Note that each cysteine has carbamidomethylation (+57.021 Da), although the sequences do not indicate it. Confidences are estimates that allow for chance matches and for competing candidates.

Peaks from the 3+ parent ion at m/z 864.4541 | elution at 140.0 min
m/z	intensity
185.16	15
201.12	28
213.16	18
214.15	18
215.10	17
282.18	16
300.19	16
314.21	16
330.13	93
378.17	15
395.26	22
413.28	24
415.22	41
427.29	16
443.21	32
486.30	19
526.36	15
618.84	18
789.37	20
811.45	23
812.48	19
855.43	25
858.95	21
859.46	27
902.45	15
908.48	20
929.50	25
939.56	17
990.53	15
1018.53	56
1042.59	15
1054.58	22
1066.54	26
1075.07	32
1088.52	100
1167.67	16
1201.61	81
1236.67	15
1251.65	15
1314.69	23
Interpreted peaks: 486.30 is y4, 811.45 is y7 +PLD, 939.56 is y8 +K, 1054.58 is y9 +D, 1167.67 is y10 +I, 858.95 is y15²⁺, 908.48 is y16²⁺ +V, 1018.53 is y18²⁺ +GY, 1075.07 is y19²⁺ +I, 215.10 is b2 +VD, 330.13 is b3 +D, 443.21 is b4 +I, 415.22 is a4, 859.46 is y15²⁺+i
Putative IDs:
- VDDIIGYVSAYDLIDKPLDEPIK (0.99)
Modifications: none
Molecular formula: C119H187N25O39
Precursor error: -0.5 ppm
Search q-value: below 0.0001
Species: Aquifex aeolicus
Precursor neutral mass: 2590.340 Da
Order not shown by the fragments: V1-D2, G6-Y7, S9-L13, P17-D19, E20-K23

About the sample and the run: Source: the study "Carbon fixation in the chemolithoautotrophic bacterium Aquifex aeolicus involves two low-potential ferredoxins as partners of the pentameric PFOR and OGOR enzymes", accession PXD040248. Source species: Aquifex aeolicus. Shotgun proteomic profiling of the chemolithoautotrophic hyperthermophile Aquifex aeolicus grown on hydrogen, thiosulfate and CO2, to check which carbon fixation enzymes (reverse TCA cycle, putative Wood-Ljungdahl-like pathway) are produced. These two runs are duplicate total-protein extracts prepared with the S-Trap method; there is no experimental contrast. Experimental condition: strain: VF5; material: cells; medium: SME mineral medium with thiosulfate under H2/CO2; time: late exponential phase; extract: total protein extract (5% SDS), S-Trap digestion. The digest was prepared with trypsin. Instrument used: Q Exactive. Fragmentation used: HCD.